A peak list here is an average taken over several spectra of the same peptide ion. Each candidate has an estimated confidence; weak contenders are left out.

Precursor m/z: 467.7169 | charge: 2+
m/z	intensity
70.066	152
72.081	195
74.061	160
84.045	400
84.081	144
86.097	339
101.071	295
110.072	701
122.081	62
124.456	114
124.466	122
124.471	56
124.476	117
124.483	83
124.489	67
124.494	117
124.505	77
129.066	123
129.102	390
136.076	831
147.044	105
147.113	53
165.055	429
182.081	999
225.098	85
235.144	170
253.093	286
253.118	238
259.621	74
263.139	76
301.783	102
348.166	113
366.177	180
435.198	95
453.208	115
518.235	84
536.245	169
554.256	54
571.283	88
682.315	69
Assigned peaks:
182.081: y1
253.118: y2
253.093: b2
366.177: b3
453.208: b4
554.256: b5
682.315: b6
348.166: b3-18
435.198: b4-18
536.245: b5-18
225.098: a2
74.061: imm T
84.045: imm Q-17
86.097: imm L/I
101.071: imm Q
110.072: imm H
136.076: imm Y
Likeliest peptide: HDLSTQAY
Estimated probability: 99%
Modified residues: none
Monoisotopic mass: 933.4192 Da
Cleavages seen: 6 of 7
Protein: Thymidylate kinase (tmk, P0A720)
Organism: Escherichia coli

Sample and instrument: Sample origin: Escherichia coli. The technique used to fragment the peptides was HCD.